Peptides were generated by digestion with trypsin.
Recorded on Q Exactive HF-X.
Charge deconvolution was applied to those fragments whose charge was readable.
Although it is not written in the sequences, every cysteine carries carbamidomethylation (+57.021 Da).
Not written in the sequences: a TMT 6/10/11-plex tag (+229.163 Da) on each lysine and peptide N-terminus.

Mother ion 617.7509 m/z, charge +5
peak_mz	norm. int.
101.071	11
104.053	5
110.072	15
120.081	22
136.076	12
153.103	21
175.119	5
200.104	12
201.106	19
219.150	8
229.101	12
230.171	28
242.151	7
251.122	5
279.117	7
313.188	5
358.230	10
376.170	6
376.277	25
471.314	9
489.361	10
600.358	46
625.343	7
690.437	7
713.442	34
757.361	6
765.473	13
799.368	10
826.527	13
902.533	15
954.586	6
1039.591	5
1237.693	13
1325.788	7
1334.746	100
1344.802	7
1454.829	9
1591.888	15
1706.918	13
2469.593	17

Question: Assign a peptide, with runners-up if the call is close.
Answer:
1. QLEILQLAQAQGLDPPTHHFELK [99%]

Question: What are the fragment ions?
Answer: 376.277 = y1, 489.361 = y2, 765.473 = y4, 902.533 = y5, 1039.591 = y6, 1237.693 = y8, 1334.746 = y9, 358.230 = b1, 471.314 = b2, 600.358 = b3, 713.442 = b4, 826.527 = b5, 954.586 = b6, 200.104 = int(AQ), 242.151 = int(LQ), 313.188 = int(QLA), 101.071 = Q immonium, 110.072 = H immonium, 120.081 = F immonium, 230.171 = tag ion